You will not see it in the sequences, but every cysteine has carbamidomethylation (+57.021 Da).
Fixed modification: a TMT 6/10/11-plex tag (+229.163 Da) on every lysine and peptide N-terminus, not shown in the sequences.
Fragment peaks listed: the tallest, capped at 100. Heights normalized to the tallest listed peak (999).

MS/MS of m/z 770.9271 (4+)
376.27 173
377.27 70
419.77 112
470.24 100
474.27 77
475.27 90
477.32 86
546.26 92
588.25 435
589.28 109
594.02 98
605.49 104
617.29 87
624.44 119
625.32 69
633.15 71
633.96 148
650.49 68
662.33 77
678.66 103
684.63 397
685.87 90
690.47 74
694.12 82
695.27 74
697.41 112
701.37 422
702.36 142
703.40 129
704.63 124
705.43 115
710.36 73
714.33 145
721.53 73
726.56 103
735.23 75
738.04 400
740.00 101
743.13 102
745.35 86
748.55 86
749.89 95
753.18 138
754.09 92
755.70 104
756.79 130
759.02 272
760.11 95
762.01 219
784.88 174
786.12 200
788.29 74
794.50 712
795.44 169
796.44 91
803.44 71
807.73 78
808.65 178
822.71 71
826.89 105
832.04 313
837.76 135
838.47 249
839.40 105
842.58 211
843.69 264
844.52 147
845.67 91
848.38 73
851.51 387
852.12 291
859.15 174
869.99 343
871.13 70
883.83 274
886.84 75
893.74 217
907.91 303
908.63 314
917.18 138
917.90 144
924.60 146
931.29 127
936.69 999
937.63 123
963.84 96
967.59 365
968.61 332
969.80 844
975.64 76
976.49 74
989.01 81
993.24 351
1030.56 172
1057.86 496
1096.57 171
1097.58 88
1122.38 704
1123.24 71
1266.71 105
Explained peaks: 474.27 = y(4), 588.25 = y(5) +N, 701.37 = y(6) +L, 838.47 = y(7) +H, 967.59 = y(8) +E, 1096.57 = y(9) +E, 605.49 = y(10)++ +L, 1266.71 = y(11) +G, 690.47 = y(12)++ +I, 684.63 = y(18)+++, 1030.56 = b(7), 594.02 = b(8)++ +R, 650.49 = b(9)++ +I, 694.12 = b(10)++ +S, 851.51 = b(13)++ +TTL, 907.91 = b(14)++ +I, 936.69 = b(15)++ +G, 993.24 = b(16)++ +L, 1057.86 = b(17)++ +E, 1122.38 = b(18)++ +E, 832.04 = b(20)+++ +HL, 869.99 = b(21)+++ +N, 969.80 = b(24)+++ +ALD, 589.28 = y(5) M+1, 702.36 = y(6) M+1, 839.40 = y(7) M+1, 1097.58 = y(9) M+1
Putative peptide: QMTLVLDRISTTLIGLEEHLNALDR
P(correct): 99%
Not ruled out: none
PTMs: only the fixed ones; Chemical formula: C131[13C]4H231N36[15N]O42S; Precursor error: -3.6 ppm; Bond coverage: 14 of 24; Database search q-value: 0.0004; Protein's organism: Rattus norvegicus; Residues the ladder does not order: Q1-D7, T11-L13, A22-D24

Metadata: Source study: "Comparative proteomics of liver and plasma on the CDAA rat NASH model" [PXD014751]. This one is from Rattus norvegicus. Sample conditions: strain: Han Wistar (RjHan:WI); time: 12 weeks on diet; diet: CDAA and CSAA animals mixed in one TMT plex. Proteins were digested with trypsin. The measurements used Orbitrap Fusion Lumos as the mass spectrometer and CID for fragmentation. Low-resolution MS/MS; allow 0.5 m/z on fragment masses.